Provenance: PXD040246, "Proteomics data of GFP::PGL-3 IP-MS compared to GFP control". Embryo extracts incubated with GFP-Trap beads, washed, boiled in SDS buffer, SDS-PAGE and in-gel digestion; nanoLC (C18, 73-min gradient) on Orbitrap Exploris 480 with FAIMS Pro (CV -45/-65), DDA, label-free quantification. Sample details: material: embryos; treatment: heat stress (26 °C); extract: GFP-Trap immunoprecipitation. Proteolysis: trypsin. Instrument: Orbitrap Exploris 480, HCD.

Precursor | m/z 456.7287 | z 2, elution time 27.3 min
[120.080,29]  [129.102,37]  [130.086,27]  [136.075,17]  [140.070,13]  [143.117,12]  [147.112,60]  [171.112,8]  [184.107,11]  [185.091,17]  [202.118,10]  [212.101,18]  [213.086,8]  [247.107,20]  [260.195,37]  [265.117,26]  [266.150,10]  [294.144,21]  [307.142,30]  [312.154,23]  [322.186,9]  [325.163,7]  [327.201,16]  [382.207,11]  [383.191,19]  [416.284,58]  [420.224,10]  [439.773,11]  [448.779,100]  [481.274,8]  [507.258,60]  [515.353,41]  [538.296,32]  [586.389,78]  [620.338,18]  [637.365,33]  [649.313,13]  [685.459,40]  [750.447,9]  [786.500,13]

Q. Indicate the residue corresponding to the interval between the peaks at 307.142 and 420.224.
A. The separation is 113.082, consistent with leucine or isoleucine (L/I) at residue mass 113.084.

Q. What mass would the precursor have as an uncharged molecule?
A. 911.443 Da, obtained as 2 × (m/z − 1.00728).

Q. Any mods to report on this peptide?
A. Yes, it is modified: carbamidomethylation on C6.

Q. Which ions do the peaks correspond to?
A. 147.112 y1 | 307.142 y2 | 420.224 y3 | 507.258 y4 | 620.338 y5 | 129.102 y1-H2O | 130.086 y1-NH3 | 265.117 a2 | 136.075 imm(Y)

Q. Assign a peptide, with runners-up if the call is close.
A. EYISLC[Carbamidomethyl]K (high)

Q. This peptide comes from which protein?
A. DNA replication licensing factor MCM7 (mcm-7, O16297), residues 571 to 577.

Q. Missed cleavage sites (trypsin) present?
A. There are none.

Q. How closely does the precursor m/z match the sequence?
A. Referenced to the computed m/z of 456.7284, the error is +0.6 ppm.

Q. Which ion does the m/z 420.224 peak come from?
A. The ion at m/z 420.224 is y3, corresponding to the last 3 residues (LCK), charge 1+.